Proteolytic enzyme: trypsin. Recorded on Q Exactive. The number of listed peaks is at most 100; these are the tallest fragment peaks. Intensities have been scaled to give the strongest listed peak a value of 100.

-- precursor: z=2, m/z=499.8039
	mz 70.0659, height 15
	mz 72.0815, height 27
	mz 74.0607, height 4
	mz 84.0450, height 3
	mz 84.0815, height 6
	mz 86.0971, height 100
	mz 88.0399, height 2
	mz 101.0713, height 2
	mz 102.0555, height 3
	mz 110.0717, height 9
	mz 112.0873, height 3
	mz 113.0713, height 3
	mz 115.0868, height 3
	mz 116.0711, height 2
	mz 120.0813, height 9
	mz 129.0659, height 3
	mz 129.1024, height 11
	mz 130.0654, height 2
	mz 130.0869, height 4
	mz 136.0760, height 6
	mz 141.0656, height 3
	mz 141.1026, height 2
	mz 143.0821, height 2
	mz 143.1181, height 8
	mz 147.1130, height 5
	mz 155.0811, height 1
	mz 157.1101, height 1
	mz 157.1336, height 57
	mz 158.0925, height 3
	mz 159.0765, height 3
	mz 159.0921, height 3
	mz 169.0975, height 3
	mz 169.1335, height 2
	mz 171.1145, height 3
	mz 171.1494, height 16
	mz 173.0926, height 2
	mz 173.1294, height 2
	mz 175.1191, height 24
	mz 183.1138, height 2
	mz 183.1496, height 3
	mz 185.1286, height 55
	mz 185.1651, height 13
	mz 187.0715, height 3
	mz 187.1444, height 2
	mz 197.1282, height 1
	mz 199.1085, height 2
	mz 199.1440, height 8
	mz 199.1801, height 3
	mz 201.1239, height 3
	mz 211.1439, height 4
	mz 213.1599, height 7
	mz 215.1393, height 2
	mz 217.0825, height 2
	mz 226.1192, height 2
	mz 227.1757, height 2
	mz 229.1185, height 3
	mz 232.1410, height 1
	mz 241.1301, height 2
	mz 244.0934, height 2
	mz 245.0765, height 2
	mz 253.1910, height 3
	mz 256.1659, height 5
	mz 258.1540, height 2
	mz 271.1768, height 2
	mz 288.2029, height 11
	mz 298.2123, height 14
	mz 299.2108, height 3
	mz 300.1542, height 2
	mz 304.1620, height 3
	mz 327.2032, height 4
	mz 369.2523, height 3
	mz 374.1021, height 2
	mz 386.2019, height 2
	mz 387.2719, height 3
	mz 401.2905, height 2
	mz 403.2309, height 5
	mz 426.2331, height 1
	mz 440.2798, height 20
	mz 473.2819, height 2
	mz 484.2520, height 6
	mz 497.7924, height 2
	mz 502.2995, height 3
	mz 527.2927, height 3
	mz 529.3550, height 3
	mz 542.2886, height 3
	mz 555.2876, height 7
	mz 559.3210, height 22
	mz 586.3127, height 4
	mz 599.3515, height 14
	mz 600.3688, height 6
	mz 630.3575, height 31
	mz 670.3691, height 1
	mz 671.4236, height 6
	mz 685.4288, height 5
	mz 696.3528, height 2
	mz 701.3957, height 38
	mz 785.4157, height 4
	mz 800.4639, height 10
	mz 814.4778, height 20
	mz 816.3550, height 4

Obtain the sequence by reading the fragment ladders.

In neutral form, the 2+ precursor at m/z 499.8039 has a mass of 997.593 Da.

y series, C-terminal residue first, counted from water plus a proton (19.018):
y1 175.1191: +156.1013 = R
y2 304.1620: +129.0429 = E
y3 403.2309: +99.0689 = V
y4 502.2995: +99.0686 = V
y5 559.3210: +57.0215 = G
y6 630.3575: +71.0365 = A
y7 701.3957: +71.0382 = A
y8 814.4778: +113.0821 = L/I
Beyond the last y ion, up to the whole peptide (MH+): 184.12 = a mass that would fit A + L/I

Reading the b ions from the N-terminus, with a proton (1.007) as the start:
b2 185.1286: +184.1213 = a mass that would fit A + L/I
b3 298.2123: +113.0837 = L/I
b4 369.2523: +71.0400 = A

Sequence with mass gaps: (184.1213 Da)LAAGVVER. Read L as L or I.

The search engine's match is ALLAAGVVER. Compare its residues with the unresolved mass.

- AL: calculated 184.121, observed 184.1213
The peptide's calculated mass is 997.592 Da.

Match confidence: 0.99
Annotation: 72.0815 Imm-V | 84.0450 Imm-E-H2O | 86.0971 Imm-L/I | 101.0713 internal AG-CO | 102.0555 Imm-E | 112.0873 Imm-R-NH3 | 115.0868 internal AA-CO | 129.0659 internal AG | 143.0821 internal AA | 157.1101 y1-H2O | 157.1336 a2 | 158.0925 y1-NH3 | 171.1494 internal VV-CO | 175.1191 y1 | 185.1286 b2 | 199.1440 internal VV | 199.1801 internal LL-CO | 201.1239 internal VE-CO | 227.1757 internal LL | 229.1185 internal VE | 256.1659 internal LAA | 298.2123 b3 | 304.1620 y2 | 327.2032 internal AGVV | 369.2523 b4 | 386.2019 y3-NH3 | 403.2309 y3 | 502.2995 y4 | 542.2886 y5-NH3 | 559.3210 y5 | 630.3575 y6 | 701.3957 y7 | 814.4778 y8